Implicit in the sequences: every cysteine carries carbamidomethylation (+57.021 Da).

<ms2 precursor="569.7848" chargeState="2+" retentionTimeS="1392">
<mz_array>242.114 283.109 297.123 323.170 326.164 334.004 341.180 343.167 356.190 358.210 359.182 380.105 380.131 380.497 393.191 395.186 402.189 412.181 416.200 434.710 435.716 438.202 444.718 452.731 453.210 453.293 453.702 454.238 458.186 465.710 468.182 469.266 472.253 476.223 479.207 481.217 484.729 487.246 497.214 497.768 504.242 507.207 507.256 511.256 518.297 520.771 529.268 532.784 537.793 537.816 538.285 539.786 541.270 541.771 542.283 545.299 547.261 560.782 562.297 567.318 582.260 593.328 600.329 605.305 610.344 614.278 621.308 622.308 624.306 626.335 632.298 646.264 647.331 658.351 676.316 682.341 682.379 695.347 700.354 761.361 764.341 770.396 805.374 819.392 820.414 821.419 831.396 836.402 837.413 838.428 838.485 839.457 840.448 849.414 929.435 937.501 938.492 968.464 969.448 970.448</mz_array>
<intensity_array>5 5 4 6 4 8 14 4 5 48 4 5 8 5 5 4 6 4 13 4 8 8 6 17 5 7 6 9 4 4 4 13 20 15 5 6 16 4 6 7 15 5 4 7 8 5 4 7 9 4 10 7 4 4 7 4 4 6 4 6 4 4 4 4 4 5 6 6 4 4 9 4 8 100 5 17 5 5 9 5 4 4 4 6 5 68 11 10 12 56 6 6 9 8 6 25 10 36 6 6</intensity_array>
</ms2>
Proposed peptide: GLM[Oxidation]YSVNPNK [very strong, 99%]
Error: +5.4 ppm
Matched intensity: 37%
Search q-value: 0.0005
Protein's organism: Homo sapiens
Measured neutral mass: 1137.555 Da
Order not fixed by the main ion series: S5-V6, P8-K10
Peak labels: y6 at 658.351; y7 at 821.419; y3 at 358.210; y8 at 968.464; y4 at 472.253; y8-CH4SO^2+ at 452.731; y8^2+ at 484.729; y8-NH3^2+ at 476.223; y3-NH3 at 341.180; parent-H2O^2+ at 560.782; b4 at 481.217; b7-NH3 at 764.341; y9^2+ at 541.270; y9^2+ 13C at 541.771

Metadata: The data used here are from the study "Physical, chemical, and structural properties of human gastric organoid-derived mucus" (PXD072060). Species in the dataset: Homo sapiens and Sus scrofa domesticus. Digested with trypsin. Acquisition was done on Bruker Daltonics timsTOF series.